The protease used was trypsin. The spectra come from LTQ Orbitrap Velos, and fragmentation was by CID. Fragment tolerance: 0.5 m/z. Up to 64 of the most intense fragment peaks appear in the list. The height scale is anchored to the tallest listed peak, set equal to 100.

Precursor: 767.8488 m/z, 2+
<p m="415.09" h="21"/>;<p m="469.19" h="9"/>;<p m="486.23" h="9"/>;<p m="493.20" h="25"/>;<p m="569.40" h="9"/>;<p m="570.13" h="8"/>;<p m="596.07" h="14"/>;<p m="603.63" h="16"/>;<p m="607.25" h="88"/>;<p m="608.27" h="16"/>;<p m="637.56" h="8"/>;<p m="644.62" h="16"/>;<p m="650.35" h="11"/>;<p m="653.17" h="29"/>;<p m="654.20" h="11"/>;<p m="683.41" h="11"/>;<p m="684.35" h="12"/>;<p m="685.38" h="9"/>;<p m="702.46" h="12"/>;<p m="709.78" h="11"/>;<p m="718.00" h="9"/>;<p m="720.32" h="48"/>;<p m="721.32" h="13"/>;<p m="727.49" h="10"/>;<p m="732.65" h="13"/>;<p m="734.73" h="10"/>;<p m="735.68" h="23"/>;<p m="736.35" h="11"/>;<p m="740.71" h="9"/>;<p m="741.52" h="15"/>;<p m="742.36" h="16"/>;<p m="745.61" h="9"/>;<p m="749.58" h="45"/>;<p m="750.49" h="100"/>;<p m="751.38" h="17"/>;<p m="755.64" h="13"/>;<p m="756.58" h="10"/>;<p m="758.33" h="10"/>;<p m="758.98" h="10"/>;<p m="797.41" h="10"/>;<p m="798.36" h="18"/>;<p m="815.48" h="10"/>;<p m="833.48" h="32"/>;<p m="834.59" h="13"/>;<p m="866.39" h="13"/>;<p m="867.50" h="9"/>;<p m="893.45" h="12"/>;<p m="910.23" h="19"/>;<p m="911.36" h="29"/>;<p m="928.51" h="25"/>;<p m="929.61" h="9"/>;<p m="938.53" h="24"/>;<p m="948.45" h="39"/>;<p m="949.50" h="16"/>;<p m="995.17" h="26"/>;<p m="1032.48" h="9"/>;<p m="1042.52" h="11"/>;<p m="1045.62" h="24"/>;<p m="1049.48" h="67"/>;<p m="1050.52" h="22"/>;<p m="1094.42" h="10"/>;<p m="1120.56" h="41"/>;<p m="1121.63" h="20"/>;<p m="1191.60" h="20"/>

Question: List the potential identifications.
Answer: NDNAATDLLNNM(ox)GR
How sure: confident, 99%
Could also be: none close

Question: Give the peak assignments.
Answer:
mz,ion
415.09,b4+
469.19,b5-NH3+
486.23,b5+
493.20,y4+
570.13,b6-NH3+
607.25,y5+
608.27,y5+ isotope
720.32,y6+
721.32,y6+ isotope
758.98,p-H2O++
797.41,b8-H2O+
798.36,b8-NH3+
833.48,y7+
834.59,y7+ isotope
911.36,b9-NH3+
928.51,b9+
929.61,b9+ isotope
948.45,y8+
949.50,y8+ isotope
1032.48,y9-NH3+
1042.52,b10+
1049.48,y9+
1050.52,y9+ isotope
1120.56,y10+
1121.63,y10+ isotope
1191.60,y11+

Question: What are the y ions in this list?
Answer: y4, y5, y6, y7, y8, y9, y10 and y11.

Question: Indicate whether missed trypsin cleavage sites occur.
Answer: No missed sites.

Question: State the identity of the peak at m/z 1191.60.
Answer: m/z 1191.60 = y11+; the last 11 residues (AATDLLNNMGR), charge 1+.